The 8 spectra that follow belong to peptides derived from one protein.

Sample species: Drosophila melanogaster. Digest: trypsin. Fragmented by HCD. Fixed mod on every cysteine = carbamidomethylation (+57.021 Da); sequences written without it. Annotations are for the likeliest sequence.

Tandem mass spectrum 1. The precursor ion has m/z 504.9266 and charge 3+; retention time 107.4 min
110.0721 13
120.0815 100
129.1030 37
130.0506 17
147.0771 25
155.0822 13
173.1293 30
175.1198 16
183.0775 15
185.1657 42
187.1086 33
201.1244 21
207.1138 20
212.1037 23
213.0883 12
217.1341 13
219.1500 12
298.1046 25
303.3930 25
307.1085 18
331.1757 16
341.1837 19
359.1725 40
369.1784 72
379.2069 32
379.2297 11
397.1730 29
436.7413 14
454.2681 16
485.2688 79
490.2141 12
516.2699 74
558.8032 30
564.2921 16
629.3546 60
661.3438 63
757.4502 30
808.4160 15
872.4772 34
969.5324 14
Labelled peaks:
175.12,y1
379.21,y3
516.27,y4
629.35,y5
757.45,y6
379.23,y6++
872.48,y7
436.74,y7++
969.53,y8
485.27,y8++
558.80,y9++
183.08,b2
298.10,b3
397.17,b4
155.08,a2
369.18,a4
213.09,internal-PD
341.18,internal-PDK
454.27,internal-PDKL
110.07,imm H
120.08,imm F
Best candidate: (-17.03)-QADVFPDKLHFGR - firm, 99%

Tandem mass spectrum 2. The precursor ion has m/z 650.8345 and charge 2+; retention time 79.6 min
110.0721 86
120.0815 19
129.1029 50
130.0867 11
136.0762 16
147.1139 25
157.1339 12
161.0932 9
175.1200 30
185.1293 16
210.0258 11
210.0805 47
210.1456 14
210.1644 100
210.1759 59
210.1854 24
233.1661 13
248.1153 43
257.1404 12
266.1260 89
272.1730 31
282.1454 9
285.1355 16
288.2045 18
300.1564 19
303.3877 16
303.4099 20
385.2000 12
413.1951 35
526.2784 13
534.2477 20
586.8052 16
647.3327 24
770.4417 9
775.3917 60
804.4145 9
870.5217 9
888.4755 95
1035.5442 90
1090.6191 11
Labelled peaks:
175.12,y1
534.25,y4
647.33,y5
775.39,y6
888.48,y7
1035.54,y8
586.81,y9++
266.13,b3
413.20,b4
526.28,b5
248.12,b3-H2O
385.20,a4
257.14,internal-HF-CO
285.14,internal-HF
110.07,imm H
120.08,imm F
Best candidate: GAHFIQLCAQR - firm, 99%

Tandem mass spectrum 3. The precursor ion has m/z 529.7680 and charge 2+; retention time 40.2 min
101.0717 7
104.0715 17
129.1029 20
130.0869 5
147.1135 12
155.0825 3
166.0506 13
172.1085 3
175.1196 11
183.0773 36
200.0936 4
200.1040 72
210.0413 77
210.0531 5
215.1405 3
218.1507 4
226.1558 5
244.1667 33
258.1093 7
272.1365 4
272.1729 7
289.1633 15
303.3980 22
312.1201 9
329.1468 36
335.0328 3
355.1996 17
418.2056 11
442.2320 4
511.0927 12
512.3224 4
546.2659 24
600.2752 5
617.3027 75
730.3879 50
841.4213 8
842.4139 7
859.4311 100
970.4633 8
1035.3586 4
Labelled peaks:
175.12,y1
289.16,y2
418.21,y3
546.27,y4
617.30,y5
730.39,y6
859.43,y7
200.10,b2
329.15,b3
442.23,b4
272.14,y2-NH3
600.28,y5-NH3
841.42,y7-H2O
970.46,y8-NH3
183.08,b2-NH3
312.12,b3-NH3
172.11,a2
258.11,internal-QE
101.07,imm Q
Best candidate: AQEIAQENR - firm, 99%

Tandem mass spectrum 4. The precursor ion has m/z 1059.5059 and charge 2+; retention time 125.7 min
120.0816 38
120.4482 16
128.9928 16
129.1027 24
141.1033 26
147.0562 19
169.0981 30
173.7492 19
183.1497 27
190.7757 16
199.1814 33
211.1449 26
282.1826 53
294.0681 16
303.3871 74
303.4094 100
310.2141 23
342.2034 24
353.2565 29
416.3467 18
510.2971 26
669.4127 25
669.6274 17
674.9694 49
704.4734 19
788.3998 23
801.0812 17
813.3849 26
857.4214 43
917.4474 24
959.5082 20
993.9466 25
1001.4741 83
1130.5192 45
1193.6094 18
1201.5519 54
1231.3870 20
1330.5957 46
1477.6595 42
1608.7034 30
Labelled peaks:
857.42,y7
1001.47,y9
1130.52,y10
1201.55,y11
1330.60,y12
1477.66,y13
1608.70,y14
169.10,b2
282.18,b3
510.30,b5
788.40,b7
917.45,b8
141.10,a2
183.15,internal-PI-CO
211.14,internal-PI
310.21,internal-PIV
342.20,internal-IVE
120.08,imm F
Best candidate: APIVEMFEAEGSPYYSTAR - firm, 99%

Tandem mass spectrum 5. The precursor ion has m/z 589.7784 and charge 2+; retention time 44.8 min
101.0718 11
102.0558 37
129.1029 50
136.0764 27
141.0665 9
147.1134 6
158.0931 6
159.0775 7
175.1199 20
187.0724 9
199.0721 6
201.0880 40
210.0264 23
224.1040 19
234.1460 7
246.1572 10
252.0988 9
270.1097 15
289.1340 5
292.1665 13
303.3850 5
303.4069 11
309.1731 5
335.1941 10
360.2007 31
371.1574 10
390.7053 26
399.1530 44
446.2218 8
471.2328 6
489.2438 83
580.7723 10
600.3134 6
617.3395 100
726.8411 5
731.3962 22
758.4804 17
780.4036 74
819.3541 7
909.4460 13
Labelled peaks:
175.12,y1
246.16,y2
360.20,y3
489.24,y4
617.34,y5
309.17,y5++
780.40,y6
390.71,y6++
909.45,y7
199.07,b2
270.11,b3
399.15,b4
819.35,b7
158.09,y1-NH3
471.23,y4-H2O
600.31,y5-NH3
446.22,y7-H2O++
252.10,b3-H2O
371.16,a4
580.77,precursor-H2O++
141.07,internal-SA-H2O
159.08,internal-SA
201.09,internal-AE
292.17,internal-YK
101.07,imm Q
102.06,imm E
136.08,imm Y
Best candidate: (-17.03)-QSAEYKENAR - firm, 99%

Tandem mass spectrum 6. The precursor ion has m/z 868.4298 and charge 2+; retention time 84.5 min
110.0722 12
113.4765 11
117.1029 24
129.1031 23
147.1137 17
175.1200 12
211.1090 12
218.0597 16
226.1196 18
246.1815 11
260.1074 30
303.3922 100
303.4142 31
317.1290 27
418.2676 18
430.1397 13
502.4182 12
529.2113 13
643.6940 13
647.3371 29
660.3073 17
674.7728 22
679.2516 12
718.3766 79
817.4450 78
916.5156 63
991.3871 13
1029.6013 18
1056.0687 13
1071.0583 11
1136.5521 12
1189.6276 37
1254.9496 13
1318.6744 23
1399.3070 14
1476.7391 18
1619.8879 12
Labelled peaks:
147.11,y1
246.18,y2
418.27,y4
647.34,y6
718.38,y7
817.45,y8
916.52,y9
1029.60,y10
1189.63,y11
1318.67,y12
1476.74,y14
260.11,b2
317.13,b3
129.10,y1-H2O
529.21,b5-H2O
218.06,internal-CG
Best candidate: VCGTECLVVANDATVK - firm, 99%

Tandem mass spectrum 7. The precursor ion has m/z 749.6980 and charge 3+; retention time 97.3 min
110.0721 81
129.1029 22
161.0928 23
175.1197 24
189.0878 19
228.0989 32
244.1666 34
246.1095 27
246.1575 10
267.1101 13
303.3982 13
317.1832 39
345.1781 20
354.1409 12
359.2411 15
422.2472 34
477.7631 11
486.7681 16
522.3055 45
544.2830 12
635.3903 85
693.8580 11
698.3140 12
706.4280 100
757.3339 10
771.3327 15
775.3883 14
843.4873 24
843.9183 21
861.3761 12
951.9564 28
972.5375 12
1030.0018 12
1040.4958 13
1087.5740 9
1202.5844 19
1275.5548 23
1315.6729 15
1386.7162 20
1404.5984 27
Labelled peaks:
175.12,y1
246.16,y2
359.24,y3
522.31,y4
635.39,y5
706.43,y6
843.49,y7
422.25,y7++
972.54,y8
486.77,y8++
544.28,y9++
1202.58,y10
1315.67,y11
1386.72,y12
693.86,y12++
775.39,y13++
843.92,y14++
951.96,y16++
1030.00,y18++
189.09,b2
246.11,b3
345.18,b4
698.31,b7
861.38,b8
1275.55,b12
1404.60,b13
771.33,b14++
477.76,y8-H2O++
228.10,b3-H2O
161.09,a2
317.18,a4
267.11,internal-EH
354.14,internal-TDH
110.07,imm H
Best candidate: TSGVTDHYALDDEHALYLAR - firm, 99%

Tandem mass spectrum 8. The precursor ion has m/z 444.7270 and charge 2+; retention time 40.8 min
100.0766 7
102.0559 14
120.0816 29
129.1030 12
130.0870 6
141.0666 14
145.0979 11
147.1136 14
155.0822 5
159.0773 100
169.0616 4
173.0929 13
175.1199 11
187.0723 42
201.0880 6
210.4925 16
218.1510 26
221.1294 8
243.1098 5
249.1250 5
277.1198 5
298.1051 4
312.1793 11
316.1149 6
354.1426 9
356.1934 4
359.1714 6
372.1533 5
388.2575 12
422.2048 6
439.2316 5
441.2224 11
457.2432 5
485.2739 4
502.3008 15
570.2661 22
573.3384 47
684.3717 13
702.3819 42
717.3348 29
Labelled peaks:
147.11,y1
218.15,y2
388.26,y4
502.30,y5
573.34,y6
702.38,y7
187.07,b2
316.11,b3
129.10,y1-H2O
130.09,y1-NH3
485.27,y5-NH3
684.37,y7-H2O
169.06,b2-H2O
298.11,b3-H2O
159.08,a2
173.09,internal-AE-CO
201.09,internal-AE
243.11,internal-ANG
356.19,internal-ANGI
372.15,internal-EANG
102.06,imm E
Best candidate: DAEANGIAK - firm, 99%

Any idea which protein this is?
Probable methylcrotonoyl-CoA carboxylase beta chain, mitochondrial (Mccc2, Q9V9A7).

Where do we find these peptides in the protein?
QSAEYKENAR (37-46), VCGTECLVVANDATVK (125-140), AQEIAQENR (155-163), QADVFPDKLHFGR (180-192), TSGVTDHYALDDEHALYLAR (268-287), GAHFIQLCAQR (399-409), DAEANGIAK (427-435), APIVEMFEAEGSPYYSTAR (522-540).

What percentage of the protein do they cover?
107 of 578 residues covered (19%).